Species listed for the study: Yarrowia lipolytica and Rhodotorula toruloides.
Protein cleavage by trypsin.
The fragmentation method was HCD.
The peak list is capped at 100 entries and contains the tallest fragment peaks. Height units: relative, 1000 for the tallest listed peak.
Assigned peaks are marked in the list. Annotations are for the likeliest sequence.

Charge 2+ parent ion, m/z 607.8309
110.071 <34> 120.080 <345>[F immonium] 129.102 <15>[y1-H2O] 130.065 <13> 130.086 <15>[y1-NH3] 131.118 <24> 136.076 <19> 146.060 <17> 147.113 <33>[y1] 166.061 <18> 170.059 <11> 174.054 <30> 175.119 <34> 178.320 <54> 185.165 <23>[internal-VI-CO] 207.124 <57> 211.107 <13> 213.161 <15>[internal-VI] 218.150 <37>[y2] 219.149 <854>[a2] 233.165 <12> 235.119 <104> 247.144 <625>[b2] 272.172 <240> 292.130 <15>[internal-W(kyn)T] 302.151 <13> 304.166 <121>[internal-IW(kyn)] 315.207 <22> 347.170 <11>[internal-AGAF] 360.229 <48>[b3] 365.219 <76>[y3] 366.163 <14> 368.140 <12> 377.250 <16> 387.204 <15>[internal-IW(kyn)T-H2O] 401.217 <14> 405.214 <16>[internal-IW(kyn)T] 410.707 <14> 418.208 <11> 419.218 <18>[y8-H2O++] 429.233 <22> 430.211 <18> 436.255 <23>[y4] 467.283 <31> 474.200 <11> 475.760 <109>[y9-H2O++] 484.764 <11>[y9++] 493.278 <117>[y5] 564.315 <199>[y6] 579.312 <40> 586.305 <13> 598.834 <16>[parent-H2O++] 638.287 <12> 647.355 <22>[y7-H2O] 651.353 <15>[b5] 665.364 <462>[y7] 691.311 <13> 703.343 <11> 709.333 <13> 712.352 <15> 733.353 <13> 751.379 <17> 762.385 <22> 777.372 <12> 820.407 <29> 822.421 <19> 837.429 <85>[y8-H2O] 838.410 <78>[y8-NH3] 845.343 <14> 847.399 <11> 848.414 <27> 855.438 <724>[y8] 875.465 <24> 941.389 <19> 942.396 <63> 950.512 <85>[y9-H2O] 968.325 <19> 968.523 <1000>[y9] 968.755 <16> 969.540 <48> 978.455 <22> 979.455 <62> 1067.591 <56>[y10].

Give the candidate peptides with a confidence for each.
FVIW(kyn)TAGAFAK
ID confidence: fairly confident
Competing matches: n/a

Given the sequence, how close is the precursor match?
By calculation the m/z is 607.8320, which means an error of -1.9 ppm.

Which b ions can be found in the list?
b2, b3 and b5.

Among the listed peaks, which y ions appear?
y1, y2, y3, y4, y5, y6, y7, y8, y9 and y10.